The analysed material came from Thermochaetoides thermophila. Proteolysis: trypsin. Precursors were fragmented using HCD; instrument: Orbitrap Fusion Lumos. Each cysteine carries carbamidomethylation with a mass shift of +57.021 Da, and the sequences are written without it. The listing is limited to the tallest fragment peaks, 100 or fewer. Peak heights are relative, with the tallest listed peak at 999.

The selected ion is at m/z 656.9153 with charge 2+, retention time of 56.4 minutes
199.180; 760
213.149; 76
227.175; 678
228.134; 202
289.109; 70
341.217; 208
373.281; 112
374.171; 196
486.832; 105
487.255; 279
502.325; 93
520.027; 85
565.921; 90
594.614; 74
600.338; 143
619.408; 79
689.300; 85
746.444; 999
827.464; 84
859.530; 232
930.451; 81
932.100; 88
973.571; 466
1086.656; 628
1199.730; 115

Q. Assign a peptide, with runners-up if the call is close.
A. ILLNLPFELLK
P(correct): 0.99
Runners-up: none

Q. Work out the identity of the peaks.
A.
373.281,y3
502.325,y4
746.444,y6
859.530,y7
973.571,y8
1086.656,y9
1199.730,y10
227.175,b2
199.180,a2
228.134,LN internal
341.217,LLN internal
374.171,PFE internal
487.255,LPFE internal
600.338,PFELL internal

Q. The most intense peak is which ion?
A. For m/z 746.444, the assignment is y6: the last 6 residues (PFELLK), charge 1+.

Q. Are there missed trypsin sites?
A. No site was missed.